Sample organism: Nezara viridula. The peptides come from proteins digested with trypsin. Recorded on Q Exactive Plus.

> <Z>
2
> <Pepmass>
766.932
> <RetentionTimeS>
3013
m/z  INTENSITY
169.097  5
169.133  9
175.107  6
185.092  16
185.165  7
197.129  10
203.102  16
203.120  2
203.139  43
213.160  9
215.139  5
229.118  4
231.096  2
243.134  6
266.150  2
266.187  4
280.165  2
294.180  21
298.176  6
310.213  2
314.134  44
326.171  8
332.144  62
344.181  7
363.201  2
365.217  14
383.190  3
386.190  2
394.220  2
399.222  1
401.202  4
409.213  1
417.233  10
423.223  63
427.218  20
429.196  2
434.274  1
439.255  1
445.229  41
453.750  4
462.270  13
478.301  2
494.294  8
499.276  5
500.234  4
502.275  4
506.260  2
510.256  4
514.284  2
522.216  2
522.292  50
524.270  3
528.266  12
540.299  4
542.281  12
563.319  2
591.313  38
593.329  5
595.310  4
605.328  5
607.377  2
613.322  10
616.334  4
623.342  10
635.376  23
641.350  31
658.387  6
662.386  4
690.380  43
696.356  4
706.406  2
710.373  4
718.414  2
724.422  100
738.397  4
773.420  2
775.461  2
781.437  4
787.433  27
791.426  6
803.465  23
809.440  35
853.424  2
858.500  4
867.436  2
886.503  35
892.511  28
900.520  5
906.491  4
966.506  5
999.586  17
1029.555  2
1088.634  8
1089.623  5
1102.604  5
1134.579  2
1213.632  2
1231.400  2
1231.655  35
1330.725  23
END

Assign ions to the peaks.
  169.097 int. PA
  169.133 int. PV-CO
  175.107 a2+
  185.092 b2-H2O+
  185.165 int. VI-CO
  197.129 int. PV
  203.102 b2+
  203.139 y2+
  213.160 int. VI
  215.139 int. EL-CO
  229.118 int. VE
  231.096 int. TE
  243.134 int. EL
  266.150 int. PAP
  294.180 int. PVP
  310.213 int. LPV
  314.134 b3-H2O+
  326.171 int. PVE
  332.144 b3+
  344.181 int. TEL
  363.201 int. PAPP
  365.217 int. PVPA
  417.233 a4+
  423.223 int. PPVE
  427.218 b4-H2O+
  439.255 int. ELPV
  445.229 b4+
  462.270 int. PVPAP
  514.284 a5+
  522.292 int. PPVEV
  524.270 b5-H2O+
  542.281 b5+
  591.313 int. PAPPVE
  623.342 b6-H2O+
  635.376 int. PPVEVI
  641.350 b6+
  706.406 y7-H2O+
  724.422 y7+
  738.397 b7+
  791.426 b8-H2O+
  809.440 b8+
  892.511 y9+
  906.491 b9+
  1088.634 y11+
  1102.604 b11+
  1231.655 b12+
  1330.725 b13+

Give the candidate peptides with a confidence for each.
TTELPVPAPPVEVIA (confident)

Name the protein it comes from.
40S ribosomal protein S19 (NEZAVI_LOCUS10062, A0A9P0MMJ7), residues 151 to 165.